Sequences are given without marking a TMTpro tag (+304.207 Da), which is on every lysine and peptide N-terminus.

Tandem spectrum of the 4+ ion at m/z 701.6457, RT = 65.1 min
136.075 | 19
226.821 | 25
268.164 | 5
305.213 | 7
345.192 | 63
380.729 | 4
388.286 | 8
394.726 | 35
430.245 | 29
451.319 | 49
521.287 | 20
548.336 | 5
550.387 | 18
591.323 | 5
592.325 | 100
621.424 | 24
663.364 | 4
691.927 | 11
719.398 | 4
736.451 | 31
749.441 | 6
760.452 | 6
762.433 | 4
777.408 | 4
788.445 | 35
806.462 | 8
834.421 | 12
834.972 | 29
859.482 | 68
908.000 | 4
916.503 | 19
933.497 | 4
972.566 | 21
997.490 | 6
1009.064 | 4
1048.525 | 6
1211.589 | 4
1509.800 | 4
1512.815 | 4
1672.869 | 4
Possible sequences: {"TDAPVALYGNDKDVDAVK": "99%"}
PTMs: only the fixed ones
Molecular formula: C106[13C]21H206N24[15N]6O39
Backbone bonds with an ion: 13 of 17
Observed mass: 2802.554 Da
Assignments: 136.075 [imm(Y)] | 268.164 [int(APV)] | 305.213 [intact tag] | 451.319 [y1] | 521.287 [b2] | 548.336 [int(DK)] | 550.387 [y2] | 592.325 [b3] | 621.424 [y3] | 663.364 [int(DKD)] | 691.927 [y7²⁺] | 719.398 [int(GNDK)] | 736.451 [y4] | 749.441 [y8²⁺] | 760.452 [a5] | 762.433 [int(DKDV)] | 777.408 [int(NDKD)] | 788.445 [b5] | 806.462 [y9²⁺] | 834.972 [y10²⁺] | 859.482 [b6] | 916.503 [y11²⁺] | 972.566 [b7]

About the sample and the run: Protease for the digest: trypsin. Instrument = Orbitrap Fusion Lumos.